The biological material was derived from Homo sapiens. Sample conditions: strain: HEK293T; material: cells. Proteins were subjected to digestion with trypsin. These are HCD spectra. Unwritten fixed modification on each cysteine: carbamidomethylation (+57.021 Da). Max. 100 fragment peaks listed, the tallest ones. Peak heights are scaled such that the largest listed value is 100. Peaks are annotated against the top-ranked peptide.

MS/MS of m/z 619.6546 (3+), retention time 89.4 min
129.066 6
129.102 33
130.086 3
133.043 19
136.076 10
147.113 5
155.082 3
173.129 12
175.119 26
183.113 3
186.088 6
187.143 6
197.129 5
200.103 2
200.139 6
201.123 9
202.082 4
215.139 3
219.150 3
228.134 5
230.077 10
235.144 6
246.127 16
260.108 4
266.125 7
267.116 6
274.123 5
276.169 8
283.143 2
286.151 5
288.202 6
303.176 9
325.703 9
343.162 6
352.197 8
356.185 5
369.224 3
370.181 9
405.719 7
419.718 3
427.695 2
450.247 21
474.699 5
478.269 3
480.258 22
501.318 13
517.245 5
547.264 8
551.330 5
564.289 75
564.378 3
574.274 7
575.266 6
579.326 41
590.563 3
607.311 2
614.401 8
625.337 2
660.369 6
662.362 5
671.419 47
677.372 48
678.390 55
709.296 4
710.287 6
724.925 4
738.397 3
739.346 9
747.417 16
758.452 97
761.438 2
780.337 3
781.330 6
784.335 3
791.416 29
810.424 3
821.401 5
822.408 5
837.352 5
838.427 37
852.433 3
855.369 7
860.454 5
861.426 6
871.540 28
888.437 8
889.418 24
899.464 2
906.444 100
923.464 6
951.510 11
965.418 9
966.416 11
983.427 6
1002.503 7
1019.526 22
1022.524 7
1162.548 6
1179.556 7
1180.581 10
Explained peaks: 175.12: y1 | 303.18: y2 | 450.25: y3 | 564.29: y4 | 677.37: y5 | 791.42: y6 | 906.44: y7 | 1019.53: y8 | 1179.56: y9 | 215.14: b2 | 352.20: b3 | 480.26: b4 | 579.33: b5 | 678.39: b6 | 838.43: b7 | 419.72: b7(2+) | 951.51: b8 | 1180.58: b10 | 286.15: y2-NH3 | 547.26: y4-NH3 | 889.42: y7-NH3 | 1002.50: y8-NH3 | 197.13: b2-H2O | 821.40: b7-NH3 | 187.14: a2 | 551.33: a5 | 200.14: internal-QV-CO | 202.08: internal-N(deam)N-CO | 228.13: internal-QV | 230.08: internal-N(deam)N | 246.13: internal-CI-CO | 260.11: internal-VC | 266.13: internal-HQ | 274.12: internal-CI | 343.16: internal-IN(deam)N | 133.04: imm C(cam) | 822.41: b7-NH3+i
Call: LTHQVVCIN(deam)NINFQR
Confidence in the match: 0.95
Modified residues: deamidation on N9; Formula: C80H129N25O24S; Precursor error: +3.0 ppm; Intensity explained: 56%; Backbone bonds with an ion: 13 of 14; From protein: Transcription initiation factor TFIID subunit 2 (TAF2, Q6P1X5); Position in protein: 28-42; Species: Homo sapiens; Precursor neutral mass: 1855.942 Da; Residues whose order the peaks leave open: L1-T2